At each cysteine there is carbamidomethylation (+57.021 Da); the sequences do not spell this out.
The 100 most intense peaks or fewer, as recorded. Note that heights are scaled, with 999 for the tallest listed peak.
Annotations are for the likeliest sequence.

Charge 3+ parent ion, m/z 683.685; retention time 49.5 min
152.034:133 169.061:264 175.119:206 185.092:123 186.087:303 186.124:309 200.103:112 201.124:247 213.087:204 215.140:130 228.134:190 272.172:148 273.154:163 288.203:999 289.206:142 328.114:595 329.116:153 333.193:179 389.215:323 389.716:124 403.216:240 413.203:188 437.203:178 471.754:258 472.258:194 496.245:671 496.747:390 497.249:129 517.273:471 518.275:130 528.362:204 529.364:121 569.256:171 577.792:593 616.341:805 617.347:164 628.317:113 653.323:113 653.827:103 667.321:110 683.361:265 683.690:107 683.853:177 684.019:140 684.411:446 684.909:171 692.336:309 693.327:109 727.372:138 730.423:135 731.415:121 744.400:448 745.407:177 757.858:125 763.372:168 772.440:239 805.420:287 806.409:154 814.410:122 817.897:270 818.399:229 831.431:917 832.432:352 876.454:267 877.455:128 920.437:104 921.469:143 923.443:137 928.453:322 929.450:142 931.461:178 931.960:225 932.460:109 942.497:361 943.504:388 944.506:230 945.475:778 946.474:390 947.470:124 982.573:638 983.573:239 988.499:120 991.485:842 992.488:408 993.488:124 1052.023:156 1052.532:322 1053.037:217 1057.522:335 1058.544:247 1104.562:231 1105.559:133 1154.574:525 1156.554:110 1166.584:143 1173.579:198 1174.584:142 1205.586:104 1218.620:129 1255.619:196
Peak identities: {"175.119": "y1 +R", "288.203": "y2 +L", "517.273": "y4 +ND", "616.341": "y5 +V", "744.400": "y6 +Q", "831.431": "y7 +S", "945.475": "y8 +N", "1173.579": "y10 +DL", "692.336": "b5", "805.420": "b6 +I", "403.216": "b6++", "876.454": "b7 +A", "991.485": "b8 +D", "496.245": "b8++", "1104.562": "b9 +L", "1218.620": "b10 +N", "653.323": "b11++ +S", "727.372": "y6-NH3", "814.410": "y7-NH3", "928.453": "y8-NH3", "1156.554": "y10-NH3", "228.134": "int LN", "289.206": "y2 iso1", "496.747": "b8++ iso1", "497.249": "b8++ iso2", "518.275": "y4 iso1", "617.347": "y5 iso1", "653.827": "b11++ iso1", "745.407": "y6 iso1", "832.432": "y7 iso1", "877.455": "b7 iso1", "929.450": "y8-NH3 iso1", "946.474": "y8 iso1", "947.470": "y8 iso2", "992.488": "b8 iso1", "993.488": "b8 iso2", "1105.559": "b9 iso1", "1174.584": "y10 iso1"}
Putative peptide: KRDYEIADLNSQVNDLR
Conf.: 99%
PTMs: none
Molecular formula: C86H141N27O31
Calculated monoisotopic mass: 2048.0287 Da
Cleavages seen: 11 of 16
Order not fixed by the main ion series: K1-E5, N14-D15

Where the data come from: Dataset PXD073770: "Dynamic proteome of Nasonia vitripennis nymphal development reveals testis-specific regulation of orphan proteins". The sample was taken from Nasonia vitripennis. The enzyme used for digestion was trypsin. The data come from Q Exactive HF.